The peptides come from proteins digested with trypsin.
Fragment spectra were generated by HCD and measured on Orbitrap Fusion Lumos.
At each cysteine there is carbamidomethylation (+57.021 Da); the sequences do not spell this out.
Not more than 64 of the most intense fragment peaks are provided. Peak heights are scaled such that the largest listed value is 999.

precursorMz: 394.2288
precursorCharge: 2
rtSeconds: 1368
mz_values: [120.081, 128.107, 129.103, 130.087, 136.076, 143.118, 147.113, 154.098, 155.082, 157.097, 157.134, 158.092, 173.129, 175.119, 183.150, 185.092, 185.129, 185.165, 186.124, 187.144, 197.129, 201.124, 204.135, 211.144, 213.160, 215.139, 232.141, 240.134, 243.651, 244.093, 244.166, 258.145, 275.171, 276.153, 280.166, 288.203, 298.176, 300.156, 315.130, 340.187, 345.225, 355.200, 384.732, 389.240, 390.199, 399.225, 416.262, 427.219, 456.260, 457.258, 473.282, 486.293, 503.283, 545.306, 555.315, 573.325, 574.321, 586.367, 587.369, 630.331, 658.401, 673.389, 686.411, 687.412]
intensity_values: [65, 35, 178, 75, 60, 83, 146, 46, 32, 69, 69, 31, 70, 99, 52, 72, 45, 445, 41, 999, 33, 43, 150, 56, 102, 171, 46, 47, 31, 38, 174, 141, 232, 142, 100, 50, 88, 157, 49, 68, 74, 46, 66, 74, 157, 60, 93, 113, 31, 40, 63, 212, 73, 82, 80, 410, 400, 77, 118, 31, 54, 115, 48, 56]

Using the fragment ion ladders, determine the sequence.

Precursor neutral mass is 786.443 Da (m/z 394.2288, charge state 2+).

In the y series, reading runs from the C-terminus and begins at water plus a proton (19.018):
y1 147.113: +128.095 = K
y2 276.153: +129.040 = E
y3 389.240: +113.087 = L/I
y4 486.293: +97.053 = P
y5 573.325: +87.032 = S
y6 686.411: +113.086 = L/I
From the last y ion to the intact peptide (MH+): 101.04 = T

With a proton (1.007) as the starting point, the b ladder from the N-terminus reads:
b2 215.139: +214.132 = a gap (could be L/I + T, in either order)
b4 399.225: +184.086 = a gap (could be P + S, in either order)
Subtract the last b ion from the whole peptide (MH+, less water): 370.21 = a stretch of undetermined residues

The spectrum is assigned to TLSPLEK, calculated mass 786.449 Da. Note that the steps do not separate L from I.

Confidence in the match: 90%
Peak assignments:
m/z 129.103: y1-18
m/z 130.087: y1-17
m/z 147.113: y1
m/z 187.144: a2
m/z 197.129: b2-18
m/z 215.139: b2
m/z 243.651: y4^2+
m/z 258.145: y2-18
m/z 276.153: y2
m/z 280.166: internal-LSP-18
m/z 298.176: internal-LSP
m/z 340.187: internal-PLE
m/z 389.240: y3
m/z 399.225: b4
m/z 427.219: internal-SPLE
m/z 486.293: y4
m/z 555.315: y5-18
m/z 573.325: y5
m/z 686.411: y6
Likely also present: IVALDAGK, 2+, precursor 393.74. Ions: y2 204.135, b2 213.160, y3 275.171, y4 390.199, y5 503.283, y6 574.321, y7 673.389